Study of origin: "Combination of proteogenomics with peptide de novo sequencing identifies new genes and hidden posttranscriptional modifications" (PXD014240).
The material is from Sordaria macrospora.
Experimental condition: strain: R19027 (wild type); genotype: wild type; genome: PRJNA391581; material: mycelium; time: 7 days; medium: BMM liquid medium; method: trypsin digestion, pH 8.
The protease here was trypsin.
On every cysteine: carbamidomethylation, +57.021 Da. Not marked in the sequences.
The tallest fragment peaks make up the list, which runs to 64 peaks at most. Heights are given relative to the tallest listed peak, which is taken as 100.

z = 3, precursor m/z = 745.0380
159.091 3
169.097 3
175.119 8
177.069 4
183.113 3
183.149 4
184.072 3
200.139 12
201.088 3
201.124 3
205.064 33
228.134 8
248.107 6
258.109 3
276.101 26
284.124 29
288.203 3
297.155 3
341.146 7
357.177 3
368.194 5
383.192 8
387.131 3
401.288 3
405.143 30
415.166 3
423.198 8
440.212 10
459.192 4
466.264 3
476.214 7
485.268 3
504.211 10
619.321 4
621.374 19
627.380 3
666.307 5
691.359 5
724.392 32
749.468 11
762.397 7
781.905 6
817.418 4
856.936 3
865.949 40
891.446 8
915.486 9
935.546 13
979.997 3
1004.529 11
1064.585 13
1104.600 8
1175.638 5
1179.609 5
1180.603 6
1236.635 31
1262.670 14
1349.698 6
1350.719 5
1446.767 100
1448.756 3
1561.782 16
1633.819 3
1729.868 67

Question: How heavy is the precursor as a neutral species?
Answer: 2232.092 Da, which is the difference m/z − 1.00728 multiplied by 3.

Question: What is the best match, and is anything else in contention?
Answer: M[+15.9949]GAEVPADPLGDEWKGYILR
Chance of being right: 99%
Other contenders: none found

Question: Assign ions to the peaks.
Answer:
175.12: y1
288.20: y2
401.29: y3
621.37: y5
749.47: y6
935.55: y7
1064.59: y8
1179.61: y9
1236.64: y10
1349.70: y11
1446.77: y12
1561.78: y13
1729.87: y15
205.06: b2
276.10: b3
405.14: b4
504.21: b5
856.94: y15-NH3^2
341.15: b4-CH4SO
387.13: b4-H2O
440.21: b5-CH4SO
177.07: a2
248.11: a3
476.21: a5
169.10: internal PA
201.09: internal AE
258.11: internal GAE
284.12: internal PAD
357.18: internal GAEV
383.19: internal VPAD
159.09: imm W
1180.60: y9+i

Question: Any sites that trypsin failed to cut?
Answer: n = 1; after K15.

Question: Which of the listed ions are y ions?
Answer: y1, y2, y3, y5, y6, y7, y8, y9, y10, y11, y12, y13 and y15.